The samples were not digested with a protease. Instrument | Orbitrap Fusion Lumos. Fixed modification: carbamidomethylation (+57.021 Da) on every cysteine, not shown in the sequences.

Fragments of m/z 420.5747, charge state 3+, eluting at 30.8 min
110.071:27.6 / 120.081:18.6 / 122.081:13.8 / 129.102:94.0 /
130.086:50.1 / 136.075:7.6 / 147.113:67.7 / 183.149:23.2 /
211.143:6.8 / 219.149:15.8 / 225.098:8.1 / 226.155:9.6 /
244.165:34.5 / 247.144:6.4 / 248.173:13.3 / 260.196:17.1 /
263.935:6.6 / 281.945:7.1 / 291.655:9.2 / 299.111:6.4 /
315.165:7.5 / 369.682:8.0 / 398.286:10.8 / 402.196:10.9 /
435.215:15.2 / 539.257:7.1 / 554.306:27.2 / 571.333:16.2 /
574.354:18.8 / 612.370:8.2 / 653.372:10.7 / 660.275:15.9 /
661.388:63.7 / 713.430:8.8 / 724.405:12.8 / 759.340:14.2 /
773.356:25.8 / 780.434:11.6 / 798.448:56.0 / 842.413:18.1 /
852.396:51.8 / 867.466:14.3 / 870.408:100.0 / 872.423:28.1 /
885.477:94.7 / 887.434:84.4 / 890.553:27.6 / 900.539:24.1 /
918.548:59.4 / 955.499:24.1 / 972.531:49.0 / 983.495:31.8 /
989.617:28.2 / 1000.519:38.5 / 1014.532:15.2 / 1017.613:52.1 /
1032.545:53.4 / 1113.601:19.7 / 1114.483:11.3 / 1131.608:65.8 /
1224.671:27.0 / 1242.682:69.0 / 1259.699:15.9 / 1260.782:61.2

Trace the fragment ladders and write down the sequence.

In neutral form, the 3+ precursor at m/z 420.5747 has a mass of 1258.702 Da.

y ions, from the C-terminus, starting at water plus a proton (19.018):
y1 147.113: +128.095 = K
y2 260.196: +113.083 = L/I
y 574.354: +314.158 = a gap, perhaps K + W
y 661.388: +87.034 = S
y 798.448: +137.060 = H
y 885.477: +87.029 = S
y 1032.545: +147.068 = F
y 1131.608: +99.063 = V
From the final y ion to the full peptide (MH+): 128.10 = K

From the N-terminus, the b series, with one proton (1.007) as its origin:
b 887.434: +886.427 = a gap, left open
b 1000.519: +113.085 = L/I
b 1113.601: +113.082 = L/I
Remainder from the last b ion to MH+ minus water: 128.10 = K

From b 887.434, y 574.354 and the neutral mass: 201.07 = a gap, perhaps N + S

That gives KVFSHS[201.07]LLK; these steps do not settle the rest. Each L may be isoleucine.

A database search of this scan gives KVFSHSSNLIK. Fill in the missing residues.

- SN: calculated 201.075, observed 201.07
Total: 1258.703 Da calculated, 1258.702 Da from the precursor.

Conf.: very high
Assigned peaks:
110.071 → imm. H
120.081 → imm. F
129.102 → y1-H2O
130.086 → y1-NH3
147.113 → y1
211.143 → b2-NH3
219.149 → internal-VF-CO
225.098 → internal-SH
244.165 → y4 2+
247.144 → internal-VF
260.196 → y2
291.655 → b5-NH3 2+
315.165 → internal-SNL
402.196 → internal-SSNL
435.215 → b8-H2O 2+
574.354 → y5
661.388 → y6
780.434 → y7-H2O
798.448 → y7
867.466 → y8-H2O
870.408 → b8-NH3
885.477 → y8
887.434 → b8
983.495 → b9-NH3
1000.519 → b9
1014.532 → y9-H2O
1032.545 → y9
1113.601 → b10
1131.608 → y10
Likely also present: RIKPPGPTAVPK (3+, m/z 420.93): b3 398.286, y6 612.370, b9 918.548, b10 1017.613